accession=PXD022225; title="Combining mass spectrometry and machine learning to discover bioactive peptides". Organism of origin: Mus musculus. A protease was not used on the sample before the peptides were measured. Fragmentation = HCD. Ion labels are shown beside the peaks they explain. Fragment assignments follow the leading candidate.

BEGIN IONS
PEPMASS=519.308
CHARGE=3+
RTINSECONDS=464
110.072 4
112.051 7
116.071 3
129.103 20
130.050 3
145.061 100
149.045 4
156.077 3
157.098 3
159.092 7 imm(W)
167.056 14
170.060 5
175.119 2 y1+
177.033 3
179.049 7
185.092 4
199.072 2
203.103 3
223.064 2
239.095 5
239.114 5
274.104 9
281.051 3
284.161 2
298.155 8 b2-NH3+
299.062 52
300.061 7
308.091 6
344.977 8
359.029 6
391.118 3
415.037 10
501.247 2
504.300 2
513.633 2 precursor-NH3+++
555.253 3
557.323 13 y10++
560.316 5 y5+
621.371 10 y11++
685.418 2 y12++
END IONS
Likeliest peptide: WKKPLSQKGEKAR [90%]
Mods: none | Theoretical neutral mass: 1554.8994 Da | Intensity explained: 14% | Backbone bonds with an ion: 5 of 12 | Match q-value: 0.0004 | Precursor neutral mass: 1554.902 Da | Order not fixed by the main ion series: P4-K8, G9-A12